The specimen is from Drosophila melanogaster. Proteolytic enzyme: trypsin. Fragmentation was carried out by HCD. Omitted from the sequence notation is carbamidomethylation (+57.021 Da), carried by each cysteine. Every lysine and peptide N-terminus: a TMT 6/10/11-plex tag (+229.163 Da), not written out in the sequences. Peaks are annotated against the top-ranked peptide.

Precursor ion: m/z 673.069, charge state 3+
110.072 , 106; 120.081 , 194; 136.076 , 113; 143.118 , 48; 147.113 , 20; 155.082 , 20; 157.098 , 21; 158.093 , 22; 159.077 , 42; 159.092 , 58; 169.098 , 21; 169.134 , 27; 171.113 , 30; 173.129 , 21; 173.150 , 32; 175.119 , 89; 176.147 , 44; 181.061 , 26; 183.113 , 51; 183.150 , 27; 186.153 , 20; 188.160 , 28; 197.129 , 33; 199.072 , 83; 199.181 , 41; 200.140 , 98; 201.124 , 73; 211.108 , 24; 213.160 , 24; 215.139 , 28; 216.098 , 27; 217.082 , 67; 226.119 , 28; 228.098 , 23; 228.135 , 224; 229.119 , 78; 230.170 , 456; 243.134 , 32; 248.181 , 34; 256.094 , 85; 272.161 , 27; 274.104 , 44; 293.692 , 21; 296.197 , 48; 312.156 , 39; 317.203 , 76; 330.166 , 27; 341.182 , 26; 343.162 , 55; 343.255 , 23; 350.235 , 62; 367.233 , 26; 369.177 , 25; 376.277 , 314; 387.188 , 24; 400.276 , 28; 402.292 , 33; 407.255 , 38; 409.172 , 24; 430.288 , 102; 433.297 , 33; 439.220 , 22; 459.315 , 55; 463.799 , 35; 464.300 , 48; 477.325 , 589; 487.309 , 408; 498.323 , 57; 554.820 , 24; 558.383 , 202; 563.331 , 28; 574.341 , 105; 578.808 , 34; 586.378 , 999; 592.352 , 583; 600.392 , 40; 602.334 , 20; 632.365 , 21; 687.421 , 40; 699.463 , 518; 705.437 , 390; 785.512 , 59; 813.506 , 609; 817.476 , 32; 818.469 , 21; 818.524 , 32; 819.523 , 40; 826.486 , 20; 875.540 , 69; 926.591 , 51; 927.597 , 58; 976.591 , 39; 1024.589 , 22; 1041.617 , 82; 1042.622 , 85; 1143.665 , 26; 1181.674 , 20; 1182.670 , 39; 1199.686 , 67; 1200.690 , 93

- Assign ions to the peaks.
  143.118 [internal LG-CO]; 157.098 [internal GV]; 159.077 [internal TG]; 171.113 [internal LG]; 199.072 [internal DT-H2O]; 200.140 [internal LN-CO]; 201.124 [internal LD-CO]; 213.160 [internal VL]; 217.082 [internal DT]; 228.135 [internal LN]; 229.119 [internal LD]; 230.170 [cleaved tag]; 256.094 [internal DTG-H2O]; 272.161 [internal TGL]; 274.104 [internal DTG]; 312.156 [internal LDT-H2O]; 317.203 [b1]; 330.166 [internal LDT]; 343.162 [internal NLD]; 376.277 [y1]; 387.188 [internal LDTG]; 402.292 [a2]; 430.288 [b2]; 459.315 [a3]; 477.325 [y2]; 487.309 [b3]; 558.383 [a4]; 574.341 [y3-H2O]; 586.378 [b4]; 592.352 [y3]; 687.421 [y4-H2O]; 699.463 [b5]; 705.437 [y4]; 785.512 [a6]; 813.506 [b6]; 818.524 [y5]; 875.540 [y6]; 926.591 [b7]; 927.597 [b7 M+1]; 976.591 [y7]; 1024.589 [b8-NH3]; 1041.617 [b8]; 1042.622 [b8 M+1]; 1181.674 [b10-H2O]; 1182.670 [b10-NH3]; 1199.686 [b10]; 1200.690 [b10 M+1]

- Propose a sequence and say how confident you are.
  SLGVLNLDTGLLDTK
Match probability: 99%

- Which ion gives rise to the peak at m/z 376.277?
  What appears at m/z 376.277 is y1, namely the last residue (K), charge 1+.

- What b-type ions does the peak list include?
  b1, b2, b3, b4, b5, b6, b7, b8 and b10.

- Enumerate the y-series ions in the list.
  y1, y2, y3, y4, y5, y6 and y7.